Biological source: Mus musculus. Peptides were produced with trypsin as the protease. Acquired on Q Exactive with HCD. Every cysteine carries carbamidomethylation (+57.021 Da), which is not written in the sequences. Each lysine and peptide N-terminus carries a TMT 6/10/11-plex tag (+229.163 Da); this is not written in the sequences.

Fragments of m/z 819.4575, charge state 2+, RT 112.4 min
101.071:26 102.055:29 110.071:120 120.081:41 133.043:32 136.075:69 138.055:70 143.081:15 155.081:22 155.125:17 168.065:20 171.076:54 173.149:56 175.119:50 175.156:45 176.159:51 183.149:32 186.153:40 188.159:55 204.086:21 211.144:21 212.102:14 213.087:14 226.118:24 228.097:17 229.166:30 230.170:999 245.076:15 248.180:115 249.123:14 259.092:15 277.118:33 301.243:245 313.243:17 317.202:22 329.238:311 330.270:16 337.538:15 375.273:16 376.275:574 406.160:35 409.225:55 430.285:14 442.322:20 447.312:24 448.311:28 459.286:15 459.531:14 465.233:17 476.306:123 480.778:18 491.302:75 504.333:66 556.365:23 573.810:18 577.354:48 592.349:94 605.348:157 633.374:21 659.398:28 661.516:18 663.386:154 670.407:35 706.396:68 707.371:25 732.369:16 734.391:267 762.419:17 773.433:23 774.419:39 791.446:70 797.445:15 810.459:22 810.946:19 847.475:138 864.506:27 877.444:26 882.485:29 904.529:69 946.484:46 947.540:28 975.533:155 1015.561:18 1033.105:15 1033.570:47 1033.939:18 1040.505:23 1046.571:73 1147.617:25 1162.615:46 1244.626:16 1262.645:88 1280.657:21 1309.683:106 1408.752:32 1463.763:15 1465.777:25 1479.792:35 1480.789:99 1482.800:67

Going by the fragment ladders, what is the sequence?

Charge 2+ and m/z 819.4575 put the neutral mass of the precursor at 1636.900 Da.

y series from the C-terminal end, starting value H2O + H+ (19.018):
y1 376.275: +357.257 = K(+229.16)
y2 491.302: +115.027 = D
y3 592.349: +101.047 = T
y4 663.386: +71.037 = A
y5 791.446: +128.060 = Q
y6 904.529: +113.083 = L/I
y7 1033.570: +129.041 = E
y8 1162.615: +129.045 = E
y9 1309.683: +147.068 = F
What remains between the final y ion and the whole peptide (MH+)? 328.22 = V with the terminal +229.16

In the b series, reading runs from the N-terminus and begins at a proton (1.007):
b1 329.238: +328.231 = V with the terminal +229.16
b2 476.306: +147.068 = F
b3 605.348: +129.042 = E
b4 734.391: +129.043 = E
b5 847.475: +113.084 = L/I
b6 975.533: +128.058 = Q
b7 1046.571: +71.038 = A
b8 1147.617: +101.046 = T
b9 1262.645: +115.028 = D
Step from the last b ion to MH+ less water: 357.25 = K(+229.16)

The spectrum is assigned to VFEELQATDK, calculated mass 1636.908 Da. The steps do not tell L from I, so the letters chosen there are not shown by the ladders.

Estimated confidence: very strong
Ion assignments: 230.170 is whole tag; 376.275 is y1; 329.238 is b1; 734.391 is b4; 301.243 is a1; 605.348 is b3; 975.533 is b6; 663.386 is y4; 847.475 is b5; 476.306 is b2; 1309.683 is y9; 592.349 is y3; 1262.645 is b9; 491.302 is y2; 1046.571 is b7; 791.446 is y5; 904.529 is y6; 706.396 is a4; 577.354 is a3; 1033.570 is y7; 1162.615 is y8; 120.081 is immonium F; 774.419 is y5-NH3; 406.160 is FEE internal; 277.118 is FE internal; 102.055 is immonium E; 947.540 is a6; 448.311 is a2; 101.071 is immonium Q; 1147.617 is b8; 773.433 is y5-H2O; 810.459 is p-H2O^2; 810.946 is p-NH3^2; 1015.561 is y7-H2O; 1244.626 is b9-H2O; 259.092 is EE internal; 249.123 is FE-CO internal